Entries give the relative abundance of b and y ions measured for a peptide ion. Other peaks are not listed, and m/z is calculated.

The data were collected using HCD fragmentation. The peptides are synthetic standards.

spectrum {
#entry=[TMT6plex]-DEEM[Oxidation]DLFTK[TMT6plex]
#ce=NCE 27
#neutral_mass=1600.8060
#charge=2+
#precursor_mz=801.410
m/z,int,Ion
345.197,34,b1
376.276,38,y1
474.240,27,b2
477.323,36,y2
603.282,32,b3
624.392,32,y3
737.476,100,y4
750.318,8,b4
852.503,19,y5
865.345,65,b5
978.429,17,b6
999.538,10,y6
1125.497,15,b7
1128.581,11,y7
1226.545,9,b8
1257.623,10,y8
}

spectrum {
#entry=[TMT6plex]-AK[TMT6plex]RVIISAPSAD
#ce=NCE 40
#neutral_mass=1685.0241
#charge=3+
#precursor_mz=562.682
m/z,int,Ion
134.045,29,y1
205.082,26,y2
292.114,5,y3
389.167,14,y4
407.787,5,b3^2
457.321,5,b4^2
513.863,21,b5^2
570.405,18,b6^2
613.921,100,b7^2
649.440,89,b8^2
697.966,14,b9^2
741.482,31,b10^2
1026.719,2,b5
1297.872,4,b8
}

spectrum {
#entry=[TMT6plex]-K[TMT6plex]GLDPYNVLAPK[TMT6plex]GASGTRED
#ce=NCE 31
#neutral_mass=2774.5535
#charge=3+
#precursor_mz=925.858
m/z,int,Ion
379.270,3,b3^2
436.784,76,b4^2
566.842,6,b6^2
577.258,2,y5
587.428,7,b1
623.863,44,b7^2
659.352,16,y11^2
664.290,2,y6
673.398,31,b8^2
715.894,7,y12^2
729.940,20,b9^2
757.534,3,b3
765.458,18,b10^2
792.348,5,y8
822.449,3,y14^2
872.561,100,b4
903.981,2,y15^2
952.507,69,y16^2
992.614,3,b12^2
1095.074,2,y19^2
1246.659,22,y10
1317.696,11,y11
1345.788,2,b8
1430.780,4,y12
1458.872,3,b9
1529.849,3,y13
1904.007,2,y16
}

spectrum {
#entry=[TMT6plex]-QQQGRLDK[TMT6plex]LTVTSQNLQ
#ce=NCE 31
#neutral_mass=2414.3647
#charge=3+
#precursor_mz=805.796
m/z,int,Ion
147.076,33,y1
260.160,20,y2
358.229,20,b1
414.238,7,b5^2
486.287,13,b2
528.293,87,b7^2
614.346,7,b3
706.922,7,b8^2
763.464,27,b9^2
813.988,27,b10^2
863.522,33,b11^2
914.046,20,b12^2
957.562,27,b13^2
1021.592,53,b14^2
1029.579,7,y16^2
1055.579,20,b7
1078.613,100,b15^2
1135.155,7,b16^2
1360.800,7,y10
}

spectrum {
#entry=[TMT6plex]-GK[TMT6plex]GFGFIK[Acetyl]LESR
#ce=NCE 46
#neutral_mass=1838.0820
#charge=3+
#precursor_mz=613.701
m/z,int,Ion
175.119,52,y1
262.151,100,y2
287.192,10,b1
322.728,2,b2^2
351.239,6,b3^2
391.194,8,y3
424.773,11,b4^2
453.284,43,b5^2
504.278,10,y4
526.818,57,b6^2
583.360,17,b7^2
644.450,4,b2
668.413,6,b8^2
674.383,10,y5
701.471,2,b3
787.467,7,y6
848.539,2,b4
905.561,4,b5
934.536,4,y7
991.557,5,y8
1052.629,4,b6
1165.713,3,b7
1195.647,4,y10
}